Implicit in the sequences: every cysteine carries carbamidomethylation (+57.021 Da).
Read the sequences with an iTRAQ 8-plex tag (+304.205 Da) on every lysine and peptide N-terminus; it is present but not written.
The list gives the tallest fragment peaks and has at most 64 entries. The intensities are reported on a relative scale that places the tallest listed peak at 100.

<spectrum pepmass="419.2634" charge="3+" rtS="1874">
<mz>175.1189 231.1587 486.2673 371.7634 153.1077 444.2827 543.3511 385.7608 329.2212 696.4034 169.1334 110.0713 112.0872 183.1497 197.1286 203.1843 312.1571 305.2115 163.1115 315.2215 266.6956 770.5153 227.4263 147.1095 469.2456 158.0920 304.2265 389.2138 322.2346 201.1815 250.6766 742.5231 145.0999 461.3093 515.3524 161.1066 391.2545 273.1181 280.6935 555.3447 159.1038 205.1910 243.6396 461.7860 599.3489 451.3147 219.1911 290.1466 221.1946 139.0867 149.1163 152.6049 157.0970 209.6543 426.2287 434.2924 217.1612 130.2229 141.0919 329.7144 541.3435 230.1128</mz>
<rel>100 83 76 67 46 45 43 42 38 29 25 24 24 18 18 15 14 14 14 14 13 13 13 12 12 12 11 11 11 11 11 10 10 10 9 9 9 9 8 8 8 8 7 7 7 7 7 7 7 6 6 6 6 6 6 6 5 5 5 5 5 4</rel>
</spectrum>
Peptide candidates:
1. RVPIPVDR	high
Modifications: only the fixed ones
Calculated mass: 1254.7715 Da
Precursor error: -2.5 ppm
Stretches of unproven order: none
Peak assignments:
y1	175.1189
y2	290.1466
y3	389.2138
y4	486.2673
y4^2	243.6396
y5	599.3489
y6	696.4034
b1	461.3093
b1^2	231.1587
b2^2	280.6935
b3^2	329.2212
b4	770.5153
b4^2	385.7608
b5^2	434.2924
b7^2	541.3435
y1-NH3	158.0920
y2-NH3	273.1181
y4-NH3	469.2456
b2-NH3	543.3511
a4	742.5231
int. VP-CO	169.1334
int. VP	197.1286
int. PVD	312.1571
imm. R-NH3	112.0872
whole tag	305.2115

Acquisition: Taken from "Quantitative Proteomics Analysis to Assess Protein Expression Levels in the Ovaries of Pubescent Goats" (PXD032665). Sampled organism(s): Capra hircus. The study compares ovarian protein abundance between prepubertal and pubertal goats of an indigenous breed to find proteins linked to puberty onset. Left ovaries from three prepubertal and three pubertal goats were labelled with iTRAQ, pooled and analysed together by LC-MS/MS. Conditions of this sample: strain: Anhui white goat; material: ovary; itraq mix: prepubertal and pubertal ovaries. The proteins underwent trypsin digestion. Acquisition was done on Q Exactive HF.